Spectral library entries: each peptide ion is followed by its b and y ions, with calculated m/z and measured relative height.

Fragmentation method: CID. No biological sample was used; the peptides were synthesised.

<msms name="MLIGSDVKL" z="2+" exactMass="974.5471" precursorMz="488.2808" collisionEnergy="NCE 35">
<m_z>245.132 260.197 281.166 358.216 359.265 366.219 415.237 422.733 422.761 474.292 502.269 561.324 617.296 618.346 716.365 731.430 844.460 844.514</m_z>
<relInt>48 6 1 17 18 8 3 10 10 3 1 6 11 56 14 100 17 17</relInt>
<ion>"b2+" "y2+" "y5++" "b3+" "y3+" "y7++" "b4+" "b8++" "y8++" "y4+" "b5+" "y5+" "b6+" "y6+" "b7+" "y7+" "b8+" "y8+"</ion>
</msms>

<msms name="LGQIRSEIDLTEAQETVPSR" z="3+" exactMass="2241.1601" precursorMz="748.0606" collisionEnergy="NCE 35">
<m_z>262.151 280.164 299.171 328.198 344.685 359.204 412.255 444.233 449.261 458.272 506.775 508.754 559.278 559.320 563.317 568.357 613.841 615.820 655.389 673.333 678.362 688.362 713.880 729.875 777.910 784.431 794.397 816.421 842.431 887.458 892.955 897.515 915.963 972.505 1012.542 1016.501 1034.531 1036.535 1117.548 1125.626 1226.674 1345.659 1355.717 1426.754 1554.812</m_z>
<relInt>1 1 1 1 1 100 1 2 1 38 4 1 27 27 2 3 6 2 4 6 15 20 27 3 19 2 1 13 39 13 60 3 2 1 5 7 3 1 2 3 2 1 3 2 1</relInt>
<ion>"y2+" "y5++" "b3+" "b6++" "y6++" "y3+" "b4+" "y8++" "b8++" "y4+" "b9++" "y9++" "y10++" "y5+" "b10++" "b5+" "b11++" "y11++" "b6+" "y12++" "b12++" "y6+" "b13++" "y13++" "b14++" "b7+" "y14++" "y7+" "b15++" "y8+" "b16++" "b8+" "y16++" "y17++" "b9+" "y9+" "b19++" "y18++" "y10+" "b10+" "b11+" "y12+" "b12+" "b13+" "b14+"</ion>
</msms>

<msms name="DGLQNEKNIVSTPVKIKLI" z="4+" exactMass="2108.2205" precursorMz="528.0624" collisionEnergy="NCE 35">
<m_z>173.056 187.144 205.492 238.514 245.186 286.140 304.548 333.558 357.268 373.281 393.193 414.198 442.290 456.318 506.757 528.241 541.962 549.368 556.291 605.910 608.703 614.460 622.355 650.331 657.284 660.049 662.932 665.405 713.528 726.979 748.391 785.379 791.501 810.581 812.439 848.522 868.981 899.422 911.629 912.551 933.028 969.093 997.604 998.661 1012.506 1097.729 1111.574 1198.606 1210.813 1299.654 1495.775</m_z>
<relInt>2 1 1 1 5 4 1 1 1 3 3 7 6 6 10 1 2 100 3 12 27 4 4 1 4 9 30 29 2 6 1 7 1 11 3 1 1 11 1 1 1 1 1 2 2 1 1 1 1 1 1</relInt>
<ion>"b2+" "y3++" "y5+++" "y6+++" "y2+" "b3+" "y8+++" "y9+++" "y6++" "y3+" "b7++" "b4+" "y12+++" "y8++" "b9++" "b5+" "b15+++" "y10++" "b10++" "y11++" "y16+++" "y5+" "b17+++" "b12++" "b6+" "b18+++" "y12++" "y18+++" "y6+" "y13++" "b14++" "b7+" "y14++" "y7+" "b15++" "y15++" "b16++" "b8+" "y8+" "y16++" "b17++" "y17++" "y18++" "y9+" "b9+" "y10+" "b10+" "b11+" "y11+" "b12+" "b14+"</ion>
</msms>

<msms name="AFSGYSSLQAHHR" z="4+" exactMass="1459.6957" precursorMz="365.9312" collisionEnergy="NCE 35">
<m_z>150.417 156.593 174.096 175.119 216.782 219.113 225.122 260.641 283.488 306.145 312.498 324.670 363.166 381.212 414.871 424.728 429.535 463.893 468.244 520.274 526.230 575.270 578.286 613.262 695.337 700.294</m_z>
<relInt>1 3 1 6 2 31 2 13 18 18 64 19 1 45 41 100 2 13 87 1 27 1 1 6 1 2</relInt>
<ion>"y3+++" "y2++" "y4+++" "y1+" "y5+++" "b2+" "y3++" "y4++" "y7+++" "b3+" "y8+++" "y5++" "b4+" "y6++" "y11+++" "y7++" "b12+++" "y12+++" "y8++" "y4+" "b5+" "b11++" "y10++" "b6+" "y12++" "b7+"</ion>
</msms>

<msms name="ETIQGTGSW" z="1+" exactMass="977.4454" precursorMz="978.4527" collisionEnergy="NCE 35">
<m_z>292.129 344.182 349.151 450.198 472.240 507.220 529.262 630.309 635.278 687.331 748.362 774.363 849.410</m_z>
<relInt>3 3 2 5 14 53 10 22 100 17 51 66 2</relInt>
<ion>"y2+" "b3+" "y3+" "y4+" "b4+" "y5+" "b5+" "b6+" "y6+" "b7+" "y7+" "b8+" "y8+"</ion>
</msms>

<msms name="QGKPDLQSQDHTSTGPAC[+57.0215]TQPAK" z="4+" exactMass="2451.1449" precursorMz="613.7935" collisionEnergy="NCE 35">
<m_z>186.087 218.150 222.134 263.635 272.658 314.182 315.203 320.177 352.673 384.206 388.192 411.235 412.199 427.722 436.718 443.261 445.881 452.551 465.229 508.574 515.753 526.262 527.581 533.579 544.309 549.265 559.269 559.932 562.590 583.611 605.276 639.346 642.971 668.318 670.638 681.313 704.340 711.834 713.324 713.664 735.836 745.675 756.362 762.358 767.405 775.369 775.377 790.869 799.865 839.395 843.381 854.437 872.429 874.914 907.410 929.451 954.929 982.495 1005.453 1021.466 1030.499 1069.992 1097.522 1117.531 1153.527 1218.578</m_z>
<relInt>1 1 1 1 2 1 18 1 7 4 1 2 1 4 28 5 1 1 14 3 10 2 7 1 26 2 2 21 5 66 100 2 2 2 8 1 48 3 19 19 4 7 2 13 3 16 16 76 3 1 12 2 10 11 2 4 6 2 1 1 2 3 1 2 1 1</relInt>
<ion>"b2+" "y2+" "y4++" "b5++" "y5++" "b3+" "y3+" "b6++" "y6++" "b7++" "y7++" "b4+" "b11+++" "b8++" "y8++" "y4+" "b12+++" "y13+++" "y9++" "b14+++" "y10++" "b5+" "b15+++" "y15+++" "y5+" "b10++" "y11++" "b16+++" "y16+++" "b17+++" "y17+++" "b6+" "y18+++" "b12++" "b19+++" "y19+++" "y6+" "b13++" "b20+++" "y20+++" "y14++" "b21+++" "y21+++" "b14++" "b7+" "y22+++" "y7+" "b15++" "y15++" "b16++" "y16++" "b8+" "y8+" "b17++" "y17++" "y9+" "b18++" "b9+" "b19++" "y19++" "y10+" "y20++" "b10+" "y11+" "b22++" "y12+"</ion>
</msms>

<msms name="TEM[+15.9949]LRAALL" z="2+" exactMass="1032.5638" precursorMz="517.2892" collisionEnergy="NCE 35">
<m_z>231.098 245.186 272.184 316.223 324.163 359.681 378.133 387.260 395.200 402.244 451.742 466.765 491.217 543.361 647.318 656.445 718.355 789.392 803.481 902.476 932.523</m_z>
<relInt>7 16 1 1 1 1 4 5 16 3 100 2 3 7 12 7 4 43 21 24 1</relInt>
<ion>"b2+" "y2+" "y5++" "y3+" "b5++" "b6++" "b3+" "y4+" "b7++" "y7++" "b8++" "y8++" "b4+" "y5+" "b5+" "y6+" "b6+" "b7+" "y7+" "b8+" "y8+"</ion>
</msms>

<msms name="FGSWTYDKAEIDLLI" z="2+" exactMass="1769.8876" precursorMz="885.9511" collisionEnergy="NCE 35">
<m_z>292.129 358.270 473.297 478.208 493.224 515.295 579.256 586.381 593.264 647.350 649.806 707.320 715.424 740.390 742.320 763.862 786.461 812.417 820.404 857.346 914.556 985.441 1029.583 1056.479 1185.521 1192.646 1293.694 1298.605 1413.632 1479.773 1526.716 1566.805 1639.800</m_z>
<relInt>1 2 1 1 1 1 3 3 3 1 9 27 12 7 4 97 8 6 100 43 1 5 2 5 6 3 1 10 9 1 13 1 1</relInt>
<ion>"b3+" "y3+" "y4+" "b4+" "b8++" "y9++" "b5+" "y5+" "b10++" "y11++" "b11++" "b12++" "y6+" "y12++" "b6+" "b13++" "y7+" "y14++" "b14++" "b7+" "y8+" "b8+" "y9+" "b9+" "b10+" "y10+" "y11+" "b11+" "b12+" "y12+" "b13+" "y13+" "b14+"</ion>
</msms>